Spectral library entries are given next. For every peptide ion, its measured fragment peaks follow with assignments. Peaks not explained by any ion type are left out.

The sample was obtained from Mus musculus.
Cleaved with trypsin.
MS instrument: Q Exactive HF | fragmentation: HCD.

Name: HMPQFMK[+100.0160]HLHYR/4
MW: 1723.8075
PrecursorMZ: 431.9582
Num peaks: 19
104.053 20 immonium M
110.072 72 immonium H
120.081 99 immonium F
136.075 8 immonium Y
175.119 23 y_1
241.111 15 a_2
269.106 100 b_2
338.182 22 y_2
363.194 21 y_5++
475.242 31 y_3
477.254 13 y_6++
494.218 14 b_4
497.220 5 internal-MK[+100.0160]H
542.770 7 y_7++
543.271 8 y_7++ isotope
588.326 31 y_4
616.310 7 y_8++
725.383 24 y_5
953.489 5 y_6
Probability: 99%

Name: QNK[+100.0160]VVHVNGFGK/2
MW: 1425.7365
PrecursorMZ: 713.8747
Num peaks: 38
101.071 27 a_1
110.072 44 immonium H
120.081 34 immonium F
129.102 77 y_1-H2O
130.086 25 y_1-NH3
147.113 43 y_1
186.123 25 y_2-H2O
187.108 8 y_2-NH3
204.134 94 y_2
209.139 8 internal-VH-CO
225.097 20 b_2-H2O
226.082 23 b_2-NH3
237.135 22 internal-VH
243.107 23 b_2
336.203 19 internal-VVH
343.162 9 internal-NK[+100.0160]
351.201 18 y_3
408.229 29 y_4
453.208 20 b_3-H2O
454.193 100 b_3-NH3
471.217 36 b_3
505.238 14 y_5-NH3
522.264 56 y_5
552.279 14 b_4-H2O
553.260 28 b_4-NH3
570.292 10 b_4
621.335 38 y_6
651.338 10 b_5-H2O
652.334 8 b_5-NH3
704.873 30 parent-H2O++
705.366 44 parent-NH3++
741.367 10 y_7-NH3
758.392 63 y_7
789.390 17 b_6-NH3
857.461 52 y_8
956.538 26 y_9
1059.522 9 b_9-NH3
1184.635 9 y_10
Probability: 99%

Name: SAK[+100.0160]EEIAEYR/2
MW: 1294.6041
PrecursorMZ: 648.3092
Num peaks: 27
102.055 12 immonium E
131.081 48 a_2
136.075 14 immonium Y
157.133 43 internal-IA-CO
158.093 9 y_1-NH3
159.076 23 b_2
175.119 40 y_1
185.128 14 internal-IA
300.155 8 internal-AK[+100.0160]
321.155 12 y_2-NH3
330.165 18 internal-K[+100.0160]E-CO
338.182 70 y_2
340.148 11 internal-K[+100.0160]E-H2O
358.160 25 internal-K[+100.0160]E
369.176 20 b_3-H2O
387.186 67 b_3
467.224 23 y_3
487.203 18 internal-K[+100.0160]EE
498.220 6 b_4-H2O
538.261 60 y_4
569.272 9 y_8++
651.346 46 y_5
762.382 8 y_6-H2O
780.388 69 y_6
891.419 16 y_7-H2O
909.431 100 y_7
1137.538 17 y_8
Probability: 99%